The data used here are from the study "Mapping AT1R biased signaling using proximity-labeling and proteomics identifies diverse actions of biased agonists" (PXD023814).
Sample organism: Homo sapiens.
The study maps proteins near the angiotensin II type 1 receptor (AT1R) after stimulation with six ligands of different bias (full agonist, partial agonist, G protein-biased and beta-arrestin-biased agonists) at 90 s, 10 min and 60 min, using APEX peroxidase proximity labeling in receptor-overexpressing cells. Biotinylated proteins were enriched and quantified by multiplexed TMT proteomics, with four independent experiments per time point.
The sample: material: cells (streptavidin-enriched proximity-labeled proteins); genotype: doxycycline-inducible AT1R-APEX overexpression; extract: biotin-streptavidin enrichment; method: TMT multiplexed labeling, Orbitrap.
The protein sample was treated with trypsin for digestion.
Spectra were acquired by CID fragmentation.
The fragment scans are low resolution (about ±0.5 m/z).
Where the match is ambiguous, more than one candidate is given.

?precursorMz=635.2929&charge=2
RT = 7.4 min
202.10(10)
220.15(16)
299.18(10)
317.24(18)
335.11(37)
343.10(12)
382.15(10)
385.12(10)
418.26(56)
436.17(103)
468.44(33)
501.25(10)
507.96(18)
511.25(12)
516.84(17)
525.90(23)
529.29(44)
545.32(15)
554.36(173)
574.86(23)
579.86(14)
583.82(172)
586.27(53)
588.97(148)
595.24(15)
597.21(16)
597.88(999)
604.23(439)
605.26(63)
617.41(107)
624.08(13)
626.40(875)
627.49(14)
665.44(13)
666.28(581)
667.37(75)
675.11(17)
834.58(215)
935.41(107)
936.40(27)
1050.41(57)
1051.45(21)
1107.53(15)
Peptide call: [TMT6plex]-YDSAPATDGSG
Chance of being right: 99%
Theoretical neutral mass: 1268.5724 Da
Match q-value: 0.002
Source protein: Streptavidin (P22629)
Protein positions: 84-94
Taxon: Streptomyces avidinii
Neutral mass: 1268.571 Da
Residues whose order the peaks leave open: Y1-A4, P5-A6, G9-G11
Fragment ions: 335.11 -> y4, 418.26 -> y5-H2O, 436.17 -> y5, 586.27 -> y7-H2O, 604.23 -> y7, 605.26 -> y7 M+1, 626.40 -> prec-H2O++, 666.28 -> b4, 667.37 -> b4 M+1, 834.58 -> b6, 935.41 -> b7, 936.40 -> b7 M+1, 1050.41 -> b8, 1051.45 -> b8 M+1